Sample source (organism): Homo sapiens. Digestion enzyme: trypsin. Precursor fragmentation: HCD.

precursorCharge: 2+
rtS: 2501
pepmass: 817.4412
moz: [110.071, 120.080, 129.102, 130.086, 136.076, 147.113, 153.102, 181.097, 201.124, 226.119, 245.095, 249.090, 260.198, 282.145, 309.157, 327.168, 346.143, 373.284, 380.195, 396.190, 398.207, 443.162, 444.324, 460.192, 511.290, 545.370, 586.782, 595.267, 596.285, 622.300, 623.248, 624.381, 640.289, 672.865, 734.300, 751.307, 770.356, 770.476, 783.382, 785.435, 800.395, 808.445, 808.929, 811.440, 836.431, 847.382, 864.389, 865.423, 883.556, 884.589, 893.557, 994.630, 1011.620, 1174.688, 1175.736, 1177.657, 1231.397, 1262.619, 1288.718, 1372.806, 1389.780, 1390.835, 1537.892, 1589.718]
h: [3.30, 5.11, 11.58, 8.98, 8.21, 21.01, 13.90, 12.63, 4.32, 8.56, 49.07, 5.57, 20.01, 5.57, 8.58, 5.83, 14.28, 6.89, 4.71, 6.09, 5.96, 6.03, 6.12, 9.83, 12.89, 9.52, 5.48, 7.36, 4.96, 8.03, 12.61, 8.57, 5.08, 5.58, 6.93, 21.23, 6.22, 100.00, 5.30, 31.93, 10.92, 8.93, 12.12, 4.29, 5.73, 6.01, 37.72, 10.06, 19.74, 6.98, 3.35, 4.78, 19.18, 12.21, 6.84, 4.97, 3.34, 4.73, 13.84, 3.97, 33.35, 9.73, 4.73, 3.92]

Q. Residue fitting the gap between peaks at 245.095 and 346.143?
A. Taking the difference yields 101.048, in agreement with threonine (T), residue mass 101.048.

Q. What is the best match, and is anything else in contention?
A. PM(ox)TNYQIPQTALLK
Chance of being right: 0.90
Close rivals: none

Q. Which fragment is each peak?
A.
y1+: 147.113
y2+: 260.198
y3+: 373.284
y4+: 444.324
y5+: 545.370
y7+: 770.476
y8+: 883.556
y9+: 1011.620
y10+: 1174.688
y11+: 1288.718
y12+: 1389.780
b2+: 245.095
b3+: 346.143
b4+: 460.192
b5+: 623.248
b6+: 751.307
b7+: 864.389
y1-H2O+: 129.102
y1-NH3+: 130.086
b2-CH4SO+: 181.097
b3-CH4SO+: 282.145
b4-CH4SO+: 396.190
b4-NH3+: 443.162
b7-CH4SO+: 800.395
b7-NH3+: 847.382
prec-CH4SO++: 785.435
prec-H2O++: 808.445
prec-NH3++: 808.929
int(PQ): 226.119
int(M(ox)T): 249.090
int(PQT-H2O): 309.157
int(PQT): 327.168
int(PQTAL): 511.290
immonium Y: 136.076

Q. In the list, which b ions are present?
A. b2, b3, b4, b5, b6 and b7.

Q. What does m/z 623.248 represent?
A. For m/z 623.248, the assignment is b5+: the first 5 residues (PMTNY), charge 1+.

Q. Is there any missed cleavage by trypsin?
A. The peptide contains none.